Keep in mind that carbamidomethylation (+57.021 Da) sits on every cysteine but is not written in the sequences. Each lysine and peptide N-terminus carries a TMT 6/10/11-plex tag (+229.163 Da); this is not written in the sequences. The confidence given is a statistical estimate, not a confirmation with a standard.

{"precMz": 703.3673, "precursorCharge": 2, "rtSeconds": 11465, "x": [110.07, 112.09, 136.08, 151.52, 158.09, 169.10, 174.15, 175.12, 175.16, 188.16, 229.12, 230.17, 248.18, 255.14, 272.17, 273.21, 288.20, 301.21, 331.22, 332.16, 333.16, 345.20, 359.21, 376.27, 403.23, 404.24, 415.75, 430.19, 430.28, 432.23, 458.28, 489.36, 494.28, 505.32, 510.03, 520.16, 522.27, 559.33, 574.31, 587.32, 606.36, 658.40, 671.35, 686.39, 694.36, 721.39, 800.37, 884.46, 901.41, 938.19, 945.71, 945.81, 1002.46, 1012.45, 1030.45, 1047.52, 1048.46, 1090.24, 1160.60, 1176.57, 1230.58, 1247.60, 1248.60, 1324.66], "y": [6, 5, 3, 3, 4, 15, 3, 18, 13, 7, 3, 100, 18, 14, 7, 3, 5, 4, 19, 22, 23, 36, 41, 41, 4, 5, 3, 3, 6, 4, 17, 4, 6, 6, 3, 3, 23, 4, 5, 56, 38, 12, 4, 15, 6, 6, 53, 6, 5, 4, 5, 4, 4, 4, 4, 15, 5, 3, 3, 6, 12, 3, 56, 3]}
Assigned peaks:
376.27  y1
505.32  y2
606.36  y3
721.39  y4
884.46  y5
1047.52  y6
359.21  b1
522.27  b2
800.37  b4
901.41  b5
1030.45  b6
1012.45  b6-H2O
331.22  a1
494.28  a2
1002.46  a6
694.36  p-H2O 2+
136.08  imm Y
230.17  tag ion
Call: EYYDTEK 99%
Modifications: only the fixed ones | Molecular formula: C58[13C]8H98N10[15N]2O21 | Calculated monoisotopic mass: 1404.7179 Da | Error: +1.6 ppm | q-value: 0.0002

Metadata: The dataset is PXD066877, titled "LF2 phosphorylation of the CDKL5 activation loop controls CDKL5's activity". Source species: Chlamydomonas reinhardtii. Flagella proteins separated by SDS-PAGE, in-gel trypsin digestion, TMT 6-plex labelling, high-pH reversed-phase fractionation (8 fractions) or Fe-NTA phosphopeptide enrichment; nanoLC C18 on Q Exactive Plus or Orbitrap Fusion. Sample conditions: method: TMT 6-plex, Q Exactive Plus. Proteolysis was carried out with trypsin. Spectra were acquired by HCD fragmentation.